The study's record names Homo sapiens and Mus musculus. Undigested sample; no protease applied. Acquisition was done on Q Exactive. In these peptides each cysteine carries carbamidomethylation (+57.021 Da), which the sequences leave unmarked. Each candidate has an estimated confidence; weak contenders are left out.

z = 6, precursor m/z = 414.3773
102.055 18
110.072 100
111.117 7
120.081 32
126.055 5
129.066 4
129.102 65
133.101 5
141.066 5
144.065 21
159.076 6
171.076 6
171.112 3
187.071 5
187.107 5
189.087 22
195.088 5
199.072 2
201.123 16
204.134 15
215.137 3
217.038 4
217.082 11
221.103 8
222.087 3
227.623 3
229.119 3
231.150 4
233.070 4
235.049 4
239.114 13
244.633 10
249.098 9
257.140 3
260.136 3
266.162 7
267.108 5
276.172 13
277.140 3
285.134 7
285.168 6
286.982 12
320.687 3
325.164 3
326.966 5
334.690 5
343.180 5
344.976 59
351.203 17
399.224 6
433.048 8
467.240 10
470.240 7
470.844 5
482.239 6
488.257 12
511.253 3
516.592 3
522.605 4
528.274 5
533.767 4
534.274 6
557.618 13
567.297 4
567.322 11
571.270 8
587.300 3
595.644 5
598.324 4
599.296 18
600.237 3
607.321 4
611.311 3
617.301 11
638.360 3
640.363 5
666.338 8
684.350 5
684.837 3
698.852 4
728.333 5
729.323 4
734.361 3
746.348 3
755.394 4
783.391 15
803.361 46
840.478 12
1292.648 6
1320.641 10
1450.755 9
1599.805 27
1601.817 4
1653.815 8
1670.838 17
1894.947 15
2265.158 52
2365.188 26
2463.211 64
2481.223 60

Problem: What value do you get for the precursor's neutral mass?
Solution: 2480.220 Da, where the mass equals 6 times (m/z − 1.00728).

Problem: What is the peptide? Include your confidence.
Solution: DTHKSEIAHRFKDLGEEHFKG, probability 99%

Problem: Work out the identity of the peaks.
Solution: imm. E = 102.06 | imm. H = 110.07 | imm. F = 120.08 | internal GE-CO = 159.08 | internal LG = 171.11 | internal GE = 187.07 | y2-NH3 = 187.11 | a2 = 189.09 | b2-H2O = 199.07 | internal DL-CO = 201.12 | y2 = 204.13 | b2 = 217.08 | internal TH-H2O = 221.10 | internal DL = 229.12 | internal TH = 239.11 | y4++ = 244.63 | internal EH-H2O = 249.10 | internal HK = 266.16 | internal EH = 267.11 | internal FK = 276.17 | b5++ = 285.13 | y3 = 351.20 | b4 = 482.24 | y4 = 488.26 | b13+++ = 522.61 | y14+++ = 557.62 | y5-H2O = 599.30 | y5 = 617.30 | y6-H2O = 728.33 | y6-NH3 = 729.32 | y6 = 746.35 | b13++ = 783.39 | y7 = 803.36 | b12 = 1450.76 | y13 = 1599.81 | y14-NH3 = 1653.82 | y14 = 1670.84 | y16-H2O = 1894.95 | y19 = 2265.16 | precursor = 2481.22

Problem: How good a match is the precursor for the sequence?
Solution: A theoretical m/z of 414.3772 puts the error at +0.2 ppm.